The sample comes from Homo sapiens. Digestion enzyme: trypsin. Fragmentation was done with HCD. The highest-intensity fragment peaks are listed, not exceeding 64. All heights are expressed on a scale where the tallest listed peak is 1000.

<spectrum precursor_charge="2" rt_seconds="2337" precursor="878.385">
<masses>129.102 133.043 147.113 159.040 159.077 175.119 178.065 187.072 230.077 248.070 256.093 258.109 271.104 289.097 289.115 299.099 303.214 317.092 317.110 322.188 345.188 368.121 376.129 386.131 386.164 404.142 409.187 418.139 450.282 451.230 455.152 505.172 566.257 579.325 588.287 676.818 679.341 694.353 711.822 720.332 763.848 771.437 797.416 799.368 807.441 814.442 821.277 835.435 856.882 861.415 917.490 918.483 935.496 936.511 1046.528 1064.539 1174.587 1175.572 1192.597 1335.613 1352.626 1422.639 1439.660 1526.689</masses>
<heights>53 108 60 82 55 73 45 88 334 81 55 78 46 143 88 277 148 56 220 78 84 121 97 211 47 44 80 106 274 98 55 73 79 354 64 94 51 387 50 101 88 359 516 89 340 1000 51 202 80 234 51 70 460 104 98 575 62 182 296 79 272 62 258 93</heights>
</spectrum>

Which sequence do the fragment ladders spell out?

The neutral mass calculated from the precursor m/z 878.385 and charge 2+ is 1754.755 Da.

Start at 19.018 (water plus a proton) and follow the y series from the C-terminus:
y1 147.113: +128.095 = K
y2 303.214: +156.101 = R
y3 450.282: +147.068 = F
y4 579.325: +129.043 = E
y5 694.353: +115.028 = D
y6 807.441: +113.088 = L/I
y7 935.496: +128.055 = Q
y8 1064.539: +129.043 = E
y9 1192.597: +128.058 = Q
y10 1352.626: +160.029 = C(+57.02)
y11 1439.660: +87.034 = S
y12 1526.689: +87.029 = S
The whole peptide (MH+) lies 229.07 above the last y ion, matching possibly D + N

b series from the N-terminal end, starting value H+ (1.007):
b1 159.040: +158.033 = D with the terminal +43.01
b2 230.077: +71.037 = A
b3 317.110: +87.033 = S
b4 404.142: +87.032 = S
b? 821.277: +417.135 = a stretch of undetermined residues

With a calculated mass of 1754.753 Da, [Carbamyl]-DASSC[Carbamidomethyl]QEQLDEFRK is the matched peptide. Telling L from I takes more than these masses.

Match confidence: 99%
Matched peaks: 129.102: y1-18, 133.043: immonium C(cam), 147.113: y1, 159.040: b1, 159.077: internal AS, 230.077: b2, 248.070: internal SC[Carbamidomethyl], 258.109: internal QE, 289.097: internal C[Carbamidomethyl]Q, 289.115: a3, 299.099: b3-18, 303.214: y2, 317.110: b3, 376.129: internal SC[Carbamidomethyl]Q, 386.131: b4-18, 386.164: internal QEQ, 404.142: b4, 418.139: internal C[Carbamidomethyl]QE, 450.282: y3, 505.172: internal SC[Carbamidomethyl]QE, 579.325: y4, 588.287: y9-17^2, 676.818: y10^2, 694.353: y5, 711.822: y11-17^2, 720.332: y11^2, 763.848: y12^2, 799.368: y13^2, 807.441: y6, 821.277: b7, 917.490: y7-18, 935.496: y7, 1046.528: y8-18, 1064.539: y8, 1174.587: y9-18, 1175.572: y9-17, 1192.597: y9, 1352.626: y10, 1422.639: y11-17, 1439.660: y11, 1526.689: y12